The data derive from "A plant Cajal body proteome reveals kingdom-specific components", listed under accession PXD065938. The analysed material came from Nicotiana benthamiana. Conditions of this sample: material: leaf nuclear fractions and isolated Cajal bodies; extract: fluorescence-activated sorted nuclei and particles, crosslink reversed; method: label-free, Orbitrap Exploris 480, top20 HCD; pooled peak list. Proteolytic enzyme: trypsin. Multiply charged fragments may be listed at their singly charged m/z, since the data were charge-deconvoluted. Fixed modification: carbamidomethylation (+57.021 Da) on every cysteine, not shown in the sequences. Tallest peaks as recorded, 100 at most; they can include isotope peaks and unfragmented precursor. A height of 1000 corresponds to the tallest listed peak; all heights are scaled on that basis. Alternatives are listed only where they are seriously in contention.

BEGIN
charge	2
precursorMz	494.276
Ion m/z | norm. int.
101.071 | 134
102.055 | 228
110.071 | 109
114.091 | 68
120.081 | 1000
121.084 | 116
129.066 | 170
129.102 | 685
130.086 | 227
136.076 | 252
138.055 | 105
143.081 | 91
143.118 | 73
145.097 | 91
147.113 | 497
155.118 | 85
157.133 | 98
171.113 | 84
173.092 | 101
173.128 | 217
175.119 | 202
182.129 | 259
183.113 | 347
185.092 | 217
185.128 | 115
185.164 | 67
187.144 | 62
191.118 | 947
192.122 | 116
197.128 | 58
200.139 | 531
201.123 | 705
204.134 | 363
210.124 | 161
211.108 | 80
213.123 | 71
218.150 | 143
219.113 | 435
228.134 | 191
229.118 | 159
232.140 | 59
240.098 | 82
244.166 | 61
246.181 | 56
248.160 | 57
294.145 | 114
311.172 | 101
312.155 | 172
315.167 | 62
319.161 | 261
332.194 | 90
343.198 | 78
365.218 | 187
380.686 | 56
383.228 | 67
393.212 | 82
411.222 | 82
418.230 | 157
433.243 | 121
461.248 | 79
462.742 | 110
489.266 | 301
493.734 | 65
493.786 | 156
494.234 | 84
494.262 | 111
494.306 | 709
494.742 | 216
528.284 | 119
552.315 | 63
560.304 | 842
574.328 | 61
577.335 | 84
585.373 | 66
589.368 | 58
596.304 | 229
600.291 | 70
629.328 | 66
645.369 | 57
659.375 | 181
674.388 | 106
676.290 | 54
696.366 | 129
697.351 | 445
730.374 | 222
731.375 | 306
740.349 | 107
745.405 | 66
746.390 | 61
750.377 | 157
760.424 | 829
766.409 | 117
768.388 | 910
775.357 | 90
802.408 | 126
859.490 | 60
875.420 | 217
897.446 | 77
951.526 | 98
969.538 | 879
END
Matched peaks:
| m/z | ion |
|---|---|
| 147.11 | y1 |
| 204.13 | y2 |
| 319.16 | y3 |
| 418.23 | y4 |
| 489.27 | y5 |
| 560.30 | y6 |
| 659.38 | y7 |
| 760.42 | y8 |
| 859.49 | y9 |
| 228.13 | b2 |
| 129.10 | y1-18 |
| 130.09 | y1-17 |
| 210.12 | b2-18 |
| 211.11 | b2-17 |
| 311.17 | b3-18 |
| 312.16 | b3-17 |
| 411.22 | b4-17 |
| 552.32 | b6-18 |
| 766.41 | b8-18 |
| 101.07 | a1 |
| 200.14 | a2 |
| 343.20 | int(TVAA) |
Peptide call: QVTVAAVDGK (firm, 99%)
Modified residues: none | Monoisotopic mass: 986.5397 Da | Bonds covered: 9 of 9 | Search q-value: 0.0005 | Observed mass: 986.537 Da | Order taken from the database: none